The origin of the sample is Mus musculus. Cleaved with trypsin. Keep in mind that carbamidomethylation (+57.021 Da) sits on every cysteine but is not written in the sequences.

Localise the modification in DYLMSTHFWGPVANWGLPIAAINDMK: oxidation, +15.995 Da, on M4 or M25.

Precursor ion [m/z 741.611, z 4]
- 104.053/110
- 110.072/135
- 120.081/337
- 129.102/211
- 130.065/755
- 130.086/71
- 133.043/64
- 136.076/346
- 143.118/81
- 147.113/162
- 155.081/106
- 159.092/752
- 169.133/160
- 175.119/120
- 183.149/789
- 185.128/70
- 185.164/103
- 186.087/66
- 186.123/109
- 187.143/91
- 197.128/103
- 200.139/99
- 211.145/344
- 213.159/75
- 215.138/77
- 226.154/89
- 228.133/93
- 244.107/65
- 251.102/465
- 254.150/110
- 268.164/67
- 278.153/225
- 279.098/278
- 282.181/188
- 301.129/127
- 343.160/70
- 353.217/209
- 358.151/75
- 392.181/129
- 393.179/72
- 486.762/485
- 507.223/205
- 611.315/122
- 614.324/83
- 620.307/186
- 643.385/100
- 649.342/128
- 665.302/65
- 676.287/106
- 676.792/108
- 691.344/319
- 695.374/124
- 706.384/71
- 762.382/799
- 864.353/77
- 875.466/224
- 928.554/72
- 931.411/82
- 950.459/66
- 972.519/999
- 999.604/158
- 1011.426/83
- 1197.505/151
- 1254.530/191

For y9++ at 486.762, y7+ at 762.382 and y9+ at 972.519, M4 gives a match and placement on M25 gives none. M4 is the modified position, so the peptide reads DYLM[Oxidation]STHFWGPVANWGLPIAAINDMK.

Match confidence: firm
Peaks accounted for:
imm M 104.053
imm H 110.072
imm F 120.081
y1-H2O+ 129.102
y1-NH3+ 130.086
imm Y 136.076
y1+ 147.113
GP internal 155.081
imm W 159.092
PV-CO internal 169.133
LP-CO internal 183.149
IA internal 185.128
AN internal 186.087
PV internal 197.128
IN-CO internal 200.139
LP internal 211.145
IN internal 228.133
WG internal 244.107
a2+ 251.102
GPV internal 254.150
PVA internal 268.164
y2+ 278.153
b2+ 279.098
PIA internal 282.181
NW internal 301.129
IND internal 343.160
PIAA internal 353.217
NWG internal 358.151
b3+ 392.181
y3+ 393.179
y9++ 486.762
y4+ 507.223
y5+ 620.307
b11++ 676.287
b11++ isotope 676.792
y6+ 691.344
y7+ 762.382
b7+ 864.353
y8+ 875.466
b16-NH3++ 931.411
y9+ 972.519
b8+ 1011.426
b9+ 1197.505
b10+ 1254.530